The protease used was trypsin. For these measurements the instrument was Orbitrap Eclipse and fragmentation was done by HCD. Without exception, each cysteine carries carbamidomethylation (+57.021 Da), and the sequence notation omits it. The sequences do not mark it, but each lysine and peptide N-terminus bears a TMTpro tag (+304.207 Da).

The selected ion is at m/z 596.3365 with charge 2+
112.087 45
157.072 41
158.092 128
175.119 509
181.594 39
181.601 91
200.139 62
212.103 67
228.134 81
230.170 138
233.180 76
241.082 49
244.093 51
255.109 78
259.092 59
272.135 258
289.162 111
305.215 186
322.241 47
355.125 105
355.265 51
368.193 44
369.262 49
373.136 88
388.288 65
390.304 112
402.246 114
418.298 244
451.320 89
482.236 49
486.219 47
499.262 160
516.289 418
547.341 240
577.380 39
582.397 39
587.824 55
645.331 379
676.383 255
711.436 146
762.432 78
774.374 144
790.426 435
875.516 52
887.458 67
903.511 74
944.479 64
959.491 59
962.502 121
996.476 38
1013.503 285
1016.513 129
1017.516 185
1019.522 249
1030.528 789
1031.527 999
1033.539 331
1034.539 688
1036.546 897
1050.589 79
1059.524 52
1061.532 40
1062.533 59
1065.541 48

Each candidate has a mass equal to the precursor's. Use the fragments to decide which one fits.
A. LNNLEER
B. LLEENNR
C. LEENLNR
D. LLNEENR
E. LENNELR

The answer is LEENLNR, option C. b and y ions that find a matching peak: 3 for A, 5 for B, 11 for C, 5 for D and 5 for E.

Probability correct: 0.99
Explained peaks:
112.087	R-NH3 immonium
158.092	y1-NH3
175.119	y1
272.135	y2-NH3
289.162	y2
305.215	intact tag
355.125	EEN-H2O internal
373.136	EEN internal
390.304	a1
402.246	y3
418.298	b1
486.219	EENL internal
499.262	y4-NH3
516.289	y4
547.341	b2
587.824	p-NH3 2+
645.331	y5
676.383	b3
762.432	a4
774.374	y6
790.426	b4
875.516	a5
903.511	b5